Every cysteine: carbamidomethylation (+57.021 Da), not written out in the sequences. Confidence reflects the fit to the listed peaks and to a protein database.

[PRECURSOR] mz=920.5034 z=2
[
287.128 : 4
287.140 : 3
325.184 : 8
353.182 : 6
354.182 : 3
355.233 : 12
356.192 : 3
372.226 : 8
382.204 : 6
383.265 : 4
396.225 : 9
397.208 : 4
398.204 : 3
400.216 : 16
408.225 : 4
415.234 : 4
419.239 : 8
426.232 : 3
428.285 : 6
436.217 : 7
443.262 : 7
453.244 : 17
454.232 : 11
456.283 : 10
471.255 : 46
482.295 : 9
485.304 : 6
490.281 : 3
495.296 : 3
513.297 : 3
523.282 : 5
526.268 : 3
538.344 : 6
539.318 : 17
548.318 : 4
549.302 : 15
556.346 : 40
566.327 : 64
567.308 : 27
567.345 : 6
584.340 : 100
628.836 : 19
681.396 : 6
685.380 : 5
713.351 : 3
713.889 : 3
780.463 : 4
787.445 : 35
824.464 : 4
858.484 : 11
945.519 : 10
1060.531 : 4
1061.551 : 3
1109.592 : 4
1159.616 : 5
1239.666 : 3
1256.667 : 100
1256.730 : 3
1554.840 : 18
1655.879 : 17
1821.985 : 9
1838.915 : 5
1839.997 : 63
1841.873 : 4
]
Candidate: ALTQGLPVDSAPVTAIMR
Chance of being right: 99%
Molecular formula: C80H138N22O25S
Monoisotopic mass: 1838.9924 Da
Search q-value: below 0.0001
Protein's organism: Caulobacter vibrioides
Order taken from the database: A1-L2, P12-T14, I16-R18
Peak assignments: b4-H2O at 396.225, b4-NH3 at 397.208, LTQG internal at 400.216, y3 at 419.239, a5 at 443.262, b5-H2O at 453.244, b5-NH3 at 454.232, b5 at 471.255, PVTAI internal at 482.295, y4 at 490.281, a6 at 556.346, b6-H2O at 566.327, b6-NH3 at 567.308, b6 at 584.340, y12++ at 628.836, b7 at 681.396, y13++ at 685.380, y14++ at 713.889, b8 at 780.463, y7 at 787.445, y8 at 858.484, y9 at 945.519, y11 at 1159.616, y12 at 1256.667, y15 at 1554.840, y16 at 1655.879, parent at 1839.997

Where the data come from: Material from Caulobacter vibrioides NA1000 was analysed. Conditions of this sample: strain: NA1000; material: whole cells. For digestion, trypsin was used. Acquisition instrument: timsTOF Pro.